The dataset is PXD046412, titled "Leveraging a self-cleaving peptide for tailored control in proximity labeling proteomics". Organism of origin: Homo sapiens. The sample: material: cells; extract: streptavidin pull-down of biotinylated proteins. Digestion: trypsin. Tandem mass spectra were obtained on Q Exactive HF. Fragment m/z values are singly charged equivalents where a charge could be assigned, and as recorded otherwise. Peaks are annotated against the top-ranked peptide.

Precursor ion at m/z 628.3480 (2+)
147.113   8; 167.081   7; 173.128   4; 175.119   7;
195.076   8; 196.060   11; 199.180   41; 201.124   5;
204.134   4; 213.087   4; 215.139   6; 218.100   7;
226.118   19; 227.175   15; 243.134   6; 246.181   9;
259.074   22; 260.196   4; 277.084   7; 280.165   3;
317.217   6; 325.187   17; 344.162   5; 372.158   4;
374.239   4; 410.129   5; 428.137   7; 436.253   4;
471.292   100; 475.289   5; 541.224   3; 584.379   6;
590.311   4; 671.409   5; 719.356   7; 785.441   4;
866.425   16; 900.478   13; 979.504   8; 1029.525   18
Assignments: 147.113 y1 +K; 246.181 y2 +V; 374.239 y3 +Q; 471.292 y4 +P; 584.379 y5 +I; 671.409 y6 +S; 900.478 y8 +DN; 1029.525 y9 +E; 227.175 b2 +IL; 199.180 a2; 173.128 int SI-CO; 201.124 int SI; 215.139 int LE-CO; 226.118 int PQ; 243.134 int LE; 325.187 int PQV
Best match: ILEDNSIPQVK
Confidence in the match: 99%
Mods: none
Chemical formula: C55H94N14O19
Mass error: -0.4 ppm
Bond coverage: 8 of 10
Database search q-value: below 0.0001
Source protein: Pyruvate dehydrogenase E1 component subunit beta, mitochondrial (PDHB, P11177)
Location: 337-347
Observed mass: 1254.681 Da
Order not fixed by the main ion series: D4-N5